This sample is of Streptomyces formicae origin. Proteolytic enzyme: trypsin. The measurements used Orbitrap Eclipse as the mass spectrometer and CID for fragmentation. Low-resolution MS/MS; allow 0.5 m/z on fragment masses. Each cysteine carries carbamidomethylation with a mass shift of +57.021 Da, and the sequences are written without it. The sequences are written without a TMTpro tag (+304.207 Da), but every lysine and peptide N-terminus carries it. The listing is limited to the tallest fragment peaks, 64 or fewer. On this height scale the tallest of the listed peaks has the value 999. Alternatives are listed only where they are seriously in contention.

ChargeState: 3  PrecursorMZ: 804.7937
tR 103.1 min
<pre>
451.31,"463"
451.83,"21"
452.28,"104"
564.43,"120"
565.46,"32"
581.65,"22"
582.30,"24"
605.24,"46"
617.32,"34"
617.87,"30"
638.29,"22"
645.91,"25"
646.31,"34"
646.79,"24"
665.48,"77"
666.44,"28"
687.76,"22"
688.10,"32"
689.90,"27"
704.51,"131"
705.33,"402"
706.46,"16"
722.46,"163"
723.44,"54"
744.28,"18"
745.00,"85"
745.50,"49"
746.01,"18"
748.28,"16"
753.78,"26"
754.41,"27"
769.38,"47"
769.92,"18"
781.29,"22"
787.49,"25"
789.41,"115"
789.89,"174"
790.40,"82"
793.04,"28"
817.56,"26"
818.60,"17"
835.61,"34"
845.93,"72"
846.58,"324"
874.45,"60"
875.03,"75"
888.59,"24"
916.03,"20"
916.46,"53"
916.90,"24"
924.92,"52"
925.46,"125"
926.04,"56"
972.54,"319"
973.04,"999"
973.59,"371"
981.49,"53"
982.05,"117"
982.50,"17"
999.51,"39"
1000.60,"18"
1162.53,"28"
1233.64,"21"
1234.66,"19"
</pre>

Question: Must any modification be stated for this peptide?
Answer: Modifications to report: none.

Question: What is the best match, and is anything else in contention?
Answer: AYYLLAYAGSEAIGTIK [near certain]

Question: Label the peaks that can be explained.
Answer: 451.31 y1 | 972.54 b16-18(2+) | 789.89 b12(2+) | 722.46 y4 | 704.51 y4-18 | 925.46 b15(2+) | 564.43 y2 | 745.00 b11-18(2+) | 665.48 y3 | 845.93 b13(2+) | 874.45 b14(2+) | 723.44 y4 isotope | 999.51 b6 | 835.61 y5 | 565.46 y2 isotope | 666.44 y3 isotope | 817.56 y5-18 | 645.91 b9(2+) | 888.59 y6-18 | 1233.64 b8 | 1234.66 b8 isotope | 1000.60 b6 isotope | 818.60 y5-18 isotope

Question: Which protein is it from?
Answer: N-acetyltransferase domain-containing protein (KY5_0299c, A0A291Q1D5), residues 51 to 67.

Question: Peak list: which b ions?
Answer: b6, b8, b9, b12, b13, b14 and b15.

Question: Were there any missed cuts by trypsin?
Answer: Zero missed sites.

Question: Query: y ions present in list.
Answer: y1, y2, y3, y4 and y5.